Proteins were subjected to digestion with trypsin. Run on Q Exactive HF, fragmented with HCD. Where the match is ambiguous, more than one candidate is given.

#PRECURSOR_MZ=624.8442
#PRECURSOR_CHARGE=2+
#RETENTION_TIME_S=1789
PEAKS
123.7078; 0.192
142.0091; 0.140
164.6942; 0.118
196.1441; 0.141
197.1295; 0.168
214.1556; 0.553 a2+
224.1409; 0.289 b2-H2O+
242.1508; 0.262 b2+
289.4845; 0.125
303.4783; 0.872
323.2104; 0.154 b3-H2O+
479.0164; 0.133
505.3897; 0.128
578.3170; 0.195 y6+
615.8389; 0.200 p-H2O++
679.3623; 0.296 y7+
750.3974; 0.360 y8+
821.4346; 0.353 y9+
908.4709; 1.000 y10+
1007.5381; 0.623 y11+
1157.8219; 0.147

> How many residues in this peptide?
Its length is 13 residues.

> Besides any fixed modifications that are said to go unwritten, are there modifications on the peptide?
Negative.

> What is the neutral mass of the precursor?
In daltons, 1247.674, from (m/z − 1.00728) × 2.

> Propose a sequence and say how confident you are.
QLVSAATGTTATK
Estimated probability: 0.99

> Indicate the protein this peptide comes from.
BcDNA.GH11023 (Nulp1, Q9Y109), residues 138 to 150.